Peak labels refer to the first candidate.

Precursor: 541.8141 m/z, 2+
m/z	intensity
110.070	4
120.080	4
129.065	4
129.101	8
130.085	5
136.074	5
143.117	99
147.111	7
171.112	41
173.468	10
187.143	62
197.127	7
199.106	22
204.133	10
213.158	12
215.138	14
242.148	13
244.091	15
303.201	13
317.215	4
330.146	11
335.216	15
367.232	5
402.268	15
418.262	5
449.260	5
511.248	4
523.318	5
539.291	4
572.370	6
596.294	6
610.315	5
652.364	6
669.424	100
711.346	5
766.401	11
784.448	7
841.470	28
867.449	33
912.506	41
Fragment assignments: 129.065 [internal AG], 129.101 [y1-H2O], 130.085 [y1-NH3], 143.117 [a2], 147.111 [y1], 171.112 [b2], 213.158 [internal IV], 242.148 [b3], 244.091 [internal AGD], 303.201 [y3], 335.216 [y7²⁺], 367.232 [internal PGIV], 402.268 [y4], 511.248 [b6], 523.318 [internal PGIVGV], 572.370 [y6], 669.424 [y7], 784.448 [y8], 841.470 [y9], 912.506 [y10]
Peptide: GLAGDPGIVGVK
Est. probability: 0.99
PTMs: none | Chemical formula: C48H83N13O15 | Calculated mass: 1081.6132 Da | Explained intensity: 66% | Cleavages seen: 8 of 11 | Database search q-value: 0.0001 | Measured neutral mass: 1081.614 Da | Order not fixed by the main ion series: G1-L2, G7-I8, G10-V11
Further peaks fit a co-eluting peptide: TLTNSFTIGK, charge 2, m/z 541.30; its peaks: 204.133 [y2], 215.138 [b2], 317.215 [y3], 418.262 [y4], 652.364 [y6], 766.401 [y7], 867.449 [y8]

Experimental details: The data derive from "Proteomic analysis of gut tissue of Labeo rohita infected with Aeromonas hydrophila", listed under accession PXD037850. The sample derives from Labeo rohita. The sample: material: intestine tissue; treatment: vehicle (PBS injection); time: 48 hours post infection. Proteins were proteolysed with trypsin. Mass spectrometer Orbitrap Fusion, fragmentation HCD.